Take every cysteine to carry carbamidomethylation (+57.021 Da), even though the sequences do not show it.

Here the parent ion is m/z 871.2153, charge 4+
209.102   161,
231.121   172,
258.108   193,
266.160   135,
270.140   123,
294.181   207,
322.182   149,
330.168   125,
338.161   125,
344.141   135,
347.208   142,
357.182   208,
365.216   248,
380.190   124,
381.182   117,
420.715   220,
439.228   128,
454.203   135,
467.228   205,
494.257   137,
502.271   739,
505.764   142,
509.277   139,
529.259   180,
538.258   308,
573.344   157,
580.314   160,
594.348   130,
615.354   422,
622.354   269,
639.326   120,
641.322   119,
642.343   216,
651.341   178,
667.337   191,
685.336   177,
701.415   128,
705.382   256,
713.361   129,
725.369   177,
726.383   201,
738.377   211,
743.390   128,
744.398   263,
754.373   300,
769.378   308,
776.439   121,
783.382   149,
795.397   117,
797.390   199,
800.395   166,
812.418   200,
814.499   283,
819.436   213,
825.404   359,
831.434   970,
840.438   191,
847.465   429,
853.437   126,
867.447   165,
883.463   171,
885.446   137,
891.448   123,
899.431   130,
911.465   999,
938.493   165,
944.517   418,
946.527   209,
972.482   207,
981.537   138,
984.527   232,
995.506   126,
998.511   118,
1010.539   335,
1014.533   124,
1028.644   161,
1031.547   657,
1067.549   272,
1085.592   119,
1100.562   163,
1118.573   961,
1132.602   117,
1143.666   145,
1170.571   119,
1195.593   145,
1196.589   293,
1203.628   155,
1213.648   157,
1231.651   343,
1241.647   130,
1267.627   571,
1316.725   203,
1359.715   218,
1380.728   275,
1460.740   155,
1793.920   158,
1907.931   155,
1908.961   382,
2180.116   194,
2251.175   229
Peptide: KHGSVIM[+15.9949]AAVGEAIGKIDDLTGALSSLSELHAFK - confident
Mods: oxidation on M7; Chemical formula: C153H253N41O49S; Intensity explained: 56%; Bonds covered: 25 of 33; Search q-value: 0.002; Source protein: Alpha-2 globin (Q19LH2)
Peak identities: int. HA = 209.102, int. GEA = 258.108, b2 = 266.160, y2 = 294.181, int. LHA = 322.182, int. IDD = 344.141, y3 = 365.216, int. ELH = 380.190, int. HGSV = 381.182, b8(2+) = 420.715, y4 = 502.271, b10(2+) = 505.764, b5 = 509.277, y5 = 615.354, b6 = 622.354, y6-18 = 726.383, y6 = 744.398, b8-64 = 776.439, y7 = 831.434, b8 = 840.438, b9-64 = 847.465, b9 = 911.465, y8 = 944.517, b10 = 1010.539, y9-17 = 1014.533, y9 = 1031.547, b11 = 1067.549, y10-18 = 1100.562, y10 = 1118.573, b12-64 = 1132.602, b12 = 1196.589, y11-18 = 1213.648, y11 = 1231.651, b13 = 1267.627, b14-64 = 1316.725, y13 = 1359.715, b14 = 1380.728, y14 = 1460.740, b18 = 1793.920, b19 = 1908.961, b22 = 2180.116, b23 = 2251.175

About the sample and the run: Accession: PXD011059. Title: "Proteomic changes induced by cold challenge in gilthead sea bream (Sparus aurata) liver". The sample was taken from Sparus aurata. Sample details: material: liver (pool of three fish); time: t1 (end of 4-week cooling to 11 °C); medium: experimental feed formulation; setting: recirculating aquaculture system tanks; extract: urea/thiourea/CHAPS protein extract, filter-aided tryptic digest. Enzymatic digestion was performed using trypsin. Acquisition instrument: Q-Tof Ultima.